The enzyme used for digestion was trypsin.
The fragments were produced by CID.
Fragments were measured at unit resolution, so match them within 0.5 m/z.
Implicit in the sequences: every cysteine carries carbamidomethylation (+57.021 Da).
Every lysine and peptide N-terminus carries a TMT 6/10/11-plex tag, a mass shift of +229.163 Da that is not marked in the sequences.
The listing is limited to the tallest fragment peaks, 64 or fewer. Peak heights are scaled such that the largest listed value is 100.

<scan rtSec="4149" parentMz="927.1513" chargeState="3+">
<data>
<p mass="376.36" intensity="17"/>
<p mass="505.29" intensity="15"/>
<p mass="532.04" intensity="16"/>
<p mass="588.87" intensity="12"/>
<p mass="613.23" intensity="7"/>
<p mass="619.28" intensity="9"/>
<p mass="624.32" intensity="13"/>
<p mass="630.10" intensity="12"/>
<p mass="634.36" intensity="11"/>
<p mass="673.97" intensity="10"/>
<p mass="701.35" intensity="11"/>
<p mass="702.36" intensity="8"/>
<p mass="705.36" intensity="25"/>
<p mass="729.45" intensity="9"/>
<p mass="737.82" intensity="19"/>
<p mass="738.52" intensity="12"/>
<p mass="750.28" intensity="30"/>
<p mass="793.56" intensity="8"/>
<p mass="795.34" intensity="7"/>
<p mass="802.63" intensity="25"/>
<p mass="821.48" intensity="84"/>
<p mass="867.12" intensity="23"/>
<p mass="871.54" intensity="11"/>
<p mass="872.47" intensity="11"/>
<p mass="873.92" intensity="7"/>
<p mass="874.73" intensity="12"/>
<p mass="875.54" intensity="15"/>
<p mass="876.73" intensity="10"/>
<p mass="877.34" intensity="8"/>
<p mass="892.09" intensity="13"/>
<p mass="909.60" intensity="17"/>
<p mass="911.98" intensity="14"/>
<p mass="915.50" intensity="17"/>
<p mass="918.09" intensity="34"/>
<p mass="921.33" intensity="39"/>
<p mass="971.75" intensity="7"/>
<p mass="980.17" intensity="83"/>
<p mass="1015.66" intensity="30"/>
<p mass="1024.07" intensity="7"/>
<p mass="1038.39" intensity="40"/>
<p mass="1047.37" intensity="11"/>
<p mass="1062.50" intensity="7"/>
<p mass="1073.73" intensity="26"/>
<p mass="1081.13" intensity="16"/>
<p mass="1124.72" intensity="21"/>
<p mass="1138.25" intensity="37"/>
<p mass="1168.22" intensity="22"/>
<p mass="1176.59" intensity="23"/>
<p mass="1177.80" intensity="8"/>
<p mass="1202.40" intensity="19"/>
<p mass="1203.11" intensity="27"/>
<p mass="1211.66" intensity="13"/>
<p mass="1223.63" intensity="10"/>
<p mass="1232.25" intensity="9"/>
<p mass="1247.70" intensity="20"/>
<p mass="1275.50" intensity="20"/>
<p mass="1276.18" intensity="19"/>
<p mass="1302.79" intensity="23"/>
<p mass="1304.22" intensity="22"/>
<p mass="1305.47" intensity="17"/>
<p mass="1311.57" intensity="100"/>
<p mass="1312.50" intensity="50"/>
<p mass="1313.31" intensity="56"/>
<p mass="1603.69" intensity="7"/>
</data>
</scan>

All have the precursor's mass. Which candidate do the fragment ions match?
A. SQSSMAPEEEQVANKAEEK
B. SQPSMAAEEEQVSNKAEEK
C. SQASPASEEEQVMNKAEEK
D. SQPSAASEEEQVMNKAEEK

It is A, SQSSMAPEEEQVANKAEEK. Match counts for b and y ions: 31 for A, 16 for B, 15 for C and 15 for D.

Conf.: confident
Annotated peaks: y1 at 376.36; y2 at 505.29; y5++ or b3 at 532.04; b9++ or y6++ at 588.87; b4 at 619.28; y7++ at 624.32; y3 at 634.36; y8++ at 673.97; y4 at 705.36; y9++ at 737.82; b5 at 750.28; y10++ or b13++ at 802.63; b6 at 821.48; y11++ at 867.12; p-H2O+++ at 921.33; y13++ at 980.17; y14++ at 1015.66; b15++ at 1038.39; b8 at 1047.37; y5 at 1062.50; b16++ at 1073.73; y15++ at 1081.13; y16++ at 1124.72; b17++ at 1138.25; y17++ at 1168.22; y6 or b9 at 1176.59; b18++ at 1202.40; y18++ at 1232.25; y7 at 1247.70; b10 at 1305.47; b13 at 1603.69